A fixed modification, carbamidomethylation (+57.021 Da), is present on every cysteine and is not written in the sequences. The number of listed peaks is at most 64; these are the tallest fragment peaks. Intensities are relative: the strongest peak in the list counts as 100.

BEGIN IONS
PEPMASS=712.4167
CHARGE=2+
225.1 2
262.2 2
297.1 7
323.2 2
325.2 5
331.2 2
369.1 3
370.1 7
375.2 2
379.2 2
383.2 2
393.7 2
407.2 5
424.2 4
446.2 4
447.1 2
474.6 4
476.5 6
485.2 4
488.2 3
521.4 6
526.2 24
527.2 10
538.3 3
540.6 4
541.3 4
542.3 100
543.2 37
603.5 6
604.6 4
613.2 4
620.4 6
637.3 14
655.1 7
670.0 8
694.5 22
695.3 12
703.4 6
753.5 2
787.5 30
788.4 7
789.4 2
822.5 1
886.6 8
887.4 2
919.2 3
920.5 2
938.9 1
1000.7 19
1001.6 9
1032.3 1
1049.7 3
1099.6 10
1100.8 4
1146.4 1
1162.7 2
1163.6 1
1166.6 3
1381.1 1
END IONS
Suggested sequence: (+26.02)-QGLVNVALDILSR
ID confidence: 0.85
Monoisotopic mass: 1422.8195 Da | Matched intensity: 35% | Backbone bonds with an ion: 8 of 12 | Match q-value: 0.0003 | Protein match: Transformation/transcription domain-associated protein (TRRAP, Q9Y4A5) | Species: Homo sapiens | Order taken from the database: Q1-L3, A7-L8, S12-R13
Peak labels:
262.2  y(2)
375.2  y(3)
488.2  y(4)
603.5  y(5)
787.5  y(7)
886.6  y(8)
1000.7  y(9)
1099.6  y(10)
325.2  b(3)
424.2  b(4)
538.3  b(5)
637.3  b(6)
1049.7  b(10)
1162.7  b(11)
407.2  b(4)-NH3
521.4  b(5)-NH3
620.4  b(6)-NH3
297.1  a(3)
703.4  parent-H2O(2+)
788.4  y(7) M+1
887.4  y(8) M+1
1001.6  y(9) M+1
1100.8  y(10) M+1
1163.6  b(11) M+1

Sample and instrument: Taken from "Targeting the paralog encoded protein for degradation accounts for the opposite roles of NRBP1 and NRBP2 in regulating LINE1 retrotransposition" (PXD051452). organism=Homo sapiens. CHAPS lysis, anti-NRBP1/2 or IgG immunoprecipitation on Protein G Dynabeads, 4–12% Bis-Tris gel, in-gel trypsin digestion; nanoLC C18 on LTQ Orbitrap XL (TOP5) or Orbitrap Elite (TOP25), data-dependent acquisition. Sample details: strain: MCF-7; material: cells; extract: immunoprecipitate, in-gel trypsin digest. The protein sample was treated with trypsin for digestion. Fragments were measured at unit resolution, so match them within 0.5 m/z.